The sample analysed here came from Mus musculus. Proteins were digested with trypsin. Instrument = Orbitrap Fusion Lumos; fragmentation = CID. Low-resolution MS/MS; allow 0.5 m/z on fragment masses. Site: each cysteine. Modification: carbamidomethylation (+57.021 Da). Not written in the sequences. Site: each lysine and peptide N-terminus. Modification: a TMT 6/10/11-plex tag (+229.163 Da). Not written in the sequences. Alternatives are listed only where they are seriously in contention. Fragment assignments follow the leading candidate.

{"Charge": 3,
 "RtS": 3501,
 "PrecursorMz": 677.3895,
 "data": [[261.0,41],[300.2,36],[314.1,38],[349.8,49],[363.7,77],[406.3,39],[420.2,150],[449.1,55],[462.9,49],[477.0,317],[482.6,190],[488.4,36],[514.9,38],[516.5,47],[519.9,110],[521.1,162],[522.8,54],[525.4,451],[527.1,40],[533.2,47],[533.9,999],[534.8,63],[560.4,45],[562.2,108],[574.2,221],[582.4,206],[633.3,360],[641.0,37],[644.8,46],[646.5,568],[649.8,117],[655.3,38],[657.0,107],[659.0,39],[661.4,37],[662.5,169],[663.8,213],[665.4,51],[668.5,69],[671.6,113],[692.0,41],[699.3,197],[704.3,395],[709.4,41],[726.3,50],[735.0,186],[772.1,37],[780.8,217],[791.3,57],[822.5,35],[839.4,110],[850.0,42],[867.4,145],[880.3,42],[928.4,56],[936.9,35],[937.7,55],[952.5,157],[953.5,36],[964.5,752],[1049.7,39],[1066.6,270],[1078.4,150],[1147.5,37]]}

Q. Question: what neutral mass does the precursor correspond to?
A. 2029.147 Da; that is (m/z − 1.00728) times 3.

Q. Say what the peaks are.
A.
mz,ion
314.1,b3²⁺
363.7,b4²⁺
420.2,b5²⁺
449.1,y3
477.0,b6²⁺
482.6,y8²⁺
533.9,b7²⁺
562.2,y4
582.4,b8²⁺
633.3,y5
663.8,b9²⁺
671.6,prec-H2O³⁺
699.3,b10²⁺
704.3,y6
709.4,b4-NH3
726.3,b4
735.0,b11²⁺
791.3,b12²⁺
822.5,b5-NH3
839.4,b5
867.4,y7
928.4,b14²⁺
952.5,b6
953.5,b6 13C
964.5,y8
1066.6,b7
1078.4,y9

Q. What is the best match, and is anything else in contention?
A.
1. RQLVLLNPYAALCNR 0.99

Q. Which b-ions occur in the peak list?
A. b3, b4, b5, b6, b7, b8, b9, b10, b11, b12 and b14.

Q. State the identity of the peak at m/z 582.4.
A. The signal at m/z 582.4 is annotated b8²⁺: the first 8 residues (RQLVLLNP), charge 2+.